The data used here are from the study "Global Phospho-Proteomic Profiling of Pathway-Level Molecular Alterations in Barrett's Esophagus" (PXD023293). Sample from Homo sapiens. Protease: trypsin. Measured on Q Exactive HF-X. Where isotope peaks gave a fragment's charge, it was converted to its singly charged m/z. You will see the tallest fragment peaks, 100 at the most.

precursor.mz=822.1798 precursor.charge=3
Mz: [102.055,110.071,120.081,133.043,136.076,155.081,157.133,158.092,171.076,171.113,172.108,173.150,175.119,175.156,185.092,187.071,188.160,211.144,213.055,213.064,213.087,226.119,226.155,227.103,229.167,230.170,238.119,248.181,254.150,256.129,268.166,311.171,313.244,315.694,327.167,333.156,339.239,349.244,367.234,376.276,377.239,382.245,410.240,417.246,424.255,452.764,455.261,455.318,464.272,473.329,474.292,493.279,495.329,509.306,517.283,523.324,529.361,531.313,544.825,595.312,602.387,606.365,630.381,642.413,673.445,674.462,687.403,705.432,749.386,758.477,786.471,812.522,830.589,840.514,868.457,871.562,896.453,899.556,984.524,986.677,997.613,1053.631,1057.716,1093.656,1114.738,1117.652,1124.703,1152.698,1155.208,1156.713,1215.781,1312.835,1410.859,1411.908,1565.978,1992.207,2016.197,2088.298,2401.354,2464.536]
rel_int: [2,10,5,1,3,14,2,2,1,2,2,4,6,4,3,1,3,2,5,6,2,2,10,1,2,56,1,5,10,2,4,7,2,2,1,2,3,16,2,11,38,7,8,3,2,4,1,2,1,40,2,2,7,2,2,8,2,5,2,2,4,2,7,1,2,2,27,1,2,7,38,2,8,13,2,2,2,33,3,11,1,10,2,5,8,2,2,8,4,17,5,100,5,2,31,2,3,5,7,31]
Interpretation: [TMT6plex]-FPGVGVLPGVPTGAGVK[TMT6plex]PK[TMT6plex] [secure]
Modified residues: a TMT 6/10/11-plex tag on the N-terminus, a TMT 6/10/11-plex tag on K17 and a TMT 6/10/11-plex tag on K19 | Molecular formula: C108[13C]12H197N24[15N]3O27 | Theoretical neutral mass: 2463.5186 Da | Source protein: Elastin (ELN, P15502) | Residues: 160-178
Assigned peaks:
120.08	imm. F
155.08	int PG
211.14	int LP
230.17	tag ion
238.12	int PTG-H2O
254.15	int PGV
256.13	int PTG
268.17	int LPG
311.17	int PGVG
327.17	int PTGA
349.24	a1
367.23	int GVLP
376.28	y1
377.24	b1
410.24	int PGVGV
455.32	y2-H2O
473.33	y2
474.29	b2
523.32	int PGVGVL
529.36	y6++
531.31	b3
602.39	a4
630.38	b4
687.40	b5
758.48	a6
786.47	b6
830.59	y3
871.56	a7
899.56	b7
986.68	y5
1053.63	b9
1057.72	y6
1114.74	y7
1124.70	a10
1152.70	b10
1215.78	y8
1312.84	y9
1411.91	y10
1565.98	y12
1992.21	b17
2088.30	y18
2464.54	precursor